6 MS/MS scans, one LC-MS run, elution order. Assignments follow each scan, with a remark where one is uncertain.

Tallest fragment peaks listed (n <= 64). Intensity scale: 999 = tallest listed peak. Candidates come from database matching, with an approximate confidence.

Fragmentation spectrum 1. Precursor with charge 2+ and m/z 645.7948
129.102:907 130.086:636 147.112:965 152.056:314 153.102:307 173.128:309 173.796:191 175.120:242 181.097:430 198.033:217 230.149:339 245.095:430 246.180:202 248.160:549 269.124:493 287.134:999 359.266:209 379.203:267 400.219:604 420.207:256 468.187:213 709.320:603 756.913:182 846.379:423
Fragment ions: 147.112 = y1, 129.102 = y1-H2O, 130.086 = y1-NH3, 709.320 = y7, 248.160 = y2, 846.379 = y8, 230.149 = y2-H2O, 173.128 = a2, 379.203 = y3
Best hit: LSPM[+15.9949]HGTGDMTK
How sure: 90%
Bond coverage: 5 of 11
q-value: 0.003
Protein match: HIT domain-containing protein (PMI1456, B4EX91)

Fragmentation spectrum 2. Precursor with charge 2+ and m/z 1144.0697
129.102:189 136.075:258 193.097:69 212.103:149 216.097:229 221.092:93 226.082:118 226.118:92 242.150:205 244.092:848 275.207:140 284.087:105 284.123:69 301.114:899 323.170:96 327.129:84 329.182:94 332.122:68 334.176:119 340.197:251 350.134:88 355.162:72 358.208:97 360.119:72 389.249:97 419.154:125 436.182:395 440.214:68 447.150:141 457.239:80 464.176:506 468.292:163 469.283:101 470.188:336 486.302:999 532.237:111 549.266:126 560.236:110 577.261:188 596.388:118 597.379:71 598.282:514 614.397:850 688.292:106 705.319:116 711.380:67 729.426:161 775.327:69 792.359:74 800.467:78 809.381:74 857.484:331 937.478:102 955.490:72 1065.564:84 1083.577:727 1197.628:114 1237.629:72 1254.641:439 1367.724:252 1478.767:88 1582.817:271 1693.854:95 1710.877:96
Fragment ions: 486.302 = y4, 301.114 = b3, 614.397 = y5, 244.092 = b2, 1083.577 = y10, 598.282 = internal PEGADK, 464.176 = b4, 1254.641 = y12, 436.182 = a4, 470.188 = internal PEGAD, 857.484 = y8, 1582.817 = y15, 136.075 = imm(Y), 1367.724 = y13, 340.197 = internal KPN, 216.097 = a2, 242.150 = internal LQ, 129.102 = y1-H2O, 577.261 = b5, 468.292 = y4-H2O, 729.426 = y6, 212.103 = internal NP, 447.150 = b4-NH3, 275.207 = y2, 549.266 = a5, 334.176 = internal GYL, 226.082 = b2-H2O, 705.319 = b6, 1197.628 = y11, 560.236 = b5-NH3, 688.292 = b6-NH3, 284.087 = b3-NH3, 389.249 = y3, 1710.877 = y16, 1693.854 = y16-NH3, 329.182 = internal LQS, 221.092 = internal GY, 350.134 = internal EGY, 1478.767 = y14-NH3, 1065.564 = y10-H2O, 457.239 = internal LQSQ, 800.467 = y7, 355.162 = internal PEGA, 284.123 = internal PEG, 193.097 = internal GY-CO, 775.327 = b7-NH3, 332.122 = internal EGY-H2O
Best hit: NEGYLQSQLGNPEGADKPNKK
How sure: 99%
Bond coverage: 16 of 20
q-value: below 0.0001
Protein match: Fructose-bisphosphate aldolase (fbaA, B4EUH9)

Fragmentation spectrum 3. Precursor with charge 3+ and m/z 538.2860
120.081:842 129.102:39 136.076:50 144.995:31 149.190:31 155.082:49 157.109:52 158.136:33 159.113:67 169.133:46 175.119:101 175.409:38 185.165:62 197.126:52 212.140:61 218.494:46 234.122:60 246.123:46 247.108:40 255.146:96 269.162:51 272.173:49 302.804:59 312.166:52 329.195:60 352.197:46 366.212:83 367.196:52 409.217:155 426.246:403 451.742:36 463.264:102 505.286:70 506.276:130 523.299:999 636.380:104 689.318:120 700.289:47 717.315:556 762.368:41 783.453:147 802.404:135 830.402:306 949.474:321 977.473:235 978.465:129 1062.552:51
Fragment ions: 523.299 = y5, 120.081 = imm(F), 717.315 = b6, 426.246 = y4, 949.474 = a8, 830.402 = b7, 977.473 = b8, 409.217 = y4-NH3, 783.453 = y7, 802.404 = a7, 506.276 = y5-NH3, 689.318 = a6, 636.380 = y6, 175.119 = y1, 255.146 = y2-NH3, 329.195 = y3, 157.109 = y1-H2O, 312.166 = y3-NH3, 272.173 = y2, 155.082 = internal PG, 700.289 = b6-NH3
Best hit: RNETSELFIPPGPR
How sure: 99%
Bond coverage: 8 of 13
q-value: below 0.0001
Protein match: Energy-dependent translational throttle protein EttA (ettA, B4EY48)

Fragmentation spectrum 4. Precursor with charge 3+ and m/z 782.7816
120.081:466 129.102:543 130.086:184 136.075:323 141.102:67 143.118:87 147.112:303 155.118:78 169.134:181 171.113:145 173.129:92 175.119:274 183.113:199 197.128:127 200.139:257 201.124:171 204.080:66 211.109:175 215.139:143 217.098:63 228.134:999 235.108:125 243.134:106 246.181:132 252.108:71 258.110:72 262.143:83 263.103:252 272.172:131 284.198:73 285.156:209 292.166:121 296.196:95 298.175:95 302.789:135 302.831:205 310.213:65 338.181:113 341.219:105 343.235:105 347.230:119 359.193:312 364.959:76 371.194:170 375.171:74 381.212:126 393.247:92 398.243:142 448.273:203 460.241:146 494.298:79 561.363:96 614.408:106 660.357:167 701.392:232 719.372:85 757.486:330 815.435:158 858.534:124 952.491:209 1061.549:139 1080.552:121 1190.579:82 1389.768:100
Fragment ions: 228.134 = b2, 129.102 = y1-H2O, 757.486 = y7, 136.075 = imm(Y), 147.112 = y1, 200.139 = a2, 285.156 = internal NLG, 448.273 = y4, 130.086 = y1-NH3, 211.109 = b2-NH3, 398.243 = b4, 246.181 = y2, 381.212 = b4-NH3, 858.534 = y8, 347.230 = y3, 341.219 = b3, 561.363 = y5, 298.175 = internal TPV, 494.298 = b5-NH3, 284.198 = internal LGI, 310.213 = internal PVL
Best hit: INLGIGVYKDETGKTPVLTTVK
How sure: 90%
Bond coverage: 10 of 21
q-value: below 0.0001
Protein match: Aminotransferase (aspC, B4EVB7)

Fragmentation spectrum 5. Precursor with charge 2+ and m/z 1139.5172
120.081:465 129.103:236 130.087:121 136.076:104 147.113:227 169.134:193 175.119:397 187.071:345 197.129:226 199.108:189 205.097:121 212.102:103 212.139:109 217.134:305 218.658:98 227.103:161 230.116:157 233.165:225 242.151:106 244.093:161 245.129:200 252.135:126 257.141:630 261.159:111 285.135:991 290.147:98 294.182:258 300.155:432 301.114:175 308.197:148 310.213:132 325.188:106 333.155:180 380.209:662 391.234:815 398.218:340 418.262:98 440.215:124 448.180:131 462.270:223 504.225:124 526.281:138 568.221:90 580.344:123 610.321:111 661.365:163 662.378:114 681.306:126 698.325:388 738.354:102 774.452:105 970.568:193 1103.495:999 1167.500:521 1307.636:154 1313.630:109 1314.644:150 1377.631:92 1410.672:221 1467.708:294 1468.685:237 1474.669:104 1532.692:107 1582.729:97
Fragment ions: 1103.495 = y10-CH4SO, 1167.500 = y10, 120.081 = imm(F), 300.155 = b3, 175.119 = y1, 187.071 = b2, 1467.708 = y14-CH4SO, 1314.644 = y12-CH4SO isotope, 681.306 = y5, 504.225 = y4-CH4SO, 1313.630 = y12-CH4SO, 1474.669 = y13, 290.147 = y2, 1582.729 = y15-CH4SO, 1377.631 = y12, 568.221 = y4
Best hit: GELFGQDGPPLPSGNMLM[+15.9949]MDR
How sure: 45%
Not ruled out: GELFGQDGPPLPSGNMLMM[+15.9949]DR [40%]
Positional isomers that this scan does not fully resolve.
Protein match: 3-hydroxydecanoyl-[acyl-carrier-protein] dehydratase (fabA, B4EVD3)
Probable second peptide in the scan: HFIQGDPNLDGLPVLGAAAPFK (2+), giving 147.113 = y1, 285.135 = b2, 294.182 = y2, 391.234 = y3, 398.218 = b3, 462.270 = y4, 526.281 = b4, 661.365 = y7, 698.325 = b6, 774.452 = y8, 970.568 = y10, 1307.636 = b12

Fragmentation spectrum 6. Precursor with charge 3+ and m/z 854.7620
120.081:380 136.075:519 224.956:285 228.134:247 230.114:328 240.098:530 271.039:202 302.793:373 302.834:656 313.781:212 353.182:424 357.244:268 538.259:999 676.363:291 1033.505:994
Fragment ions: 538.259 = b5, 1033.505 = y9, 240.098 = b2, 136.075 = imm(Y), 353.182 = b3, 228.134 = internal LN
Best hit: [-17.0265]-QQLNAMTPTATLYLPMEGLAPYR
How sure: 60%

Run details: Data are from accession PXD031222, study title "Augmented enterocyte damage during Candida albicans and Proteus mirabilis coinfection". Species in the dataset: Candida albicans and Proteus mirabilis HI4320. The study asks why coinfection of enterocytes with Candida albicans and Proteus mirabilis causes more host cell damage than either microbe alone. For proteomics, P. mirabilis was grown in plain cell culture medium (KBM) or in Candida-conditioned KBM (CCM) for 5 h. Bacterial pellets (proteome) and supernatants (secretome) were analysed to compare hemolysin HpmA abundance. Recorded for this sample: strain: HI4320; medium: KBM cell culture medium; treatment: none (unconditioned medium); time: 5 h. Digestion enzyme: trypsin. Measurements were performed with Q Exactive HF as the instrument.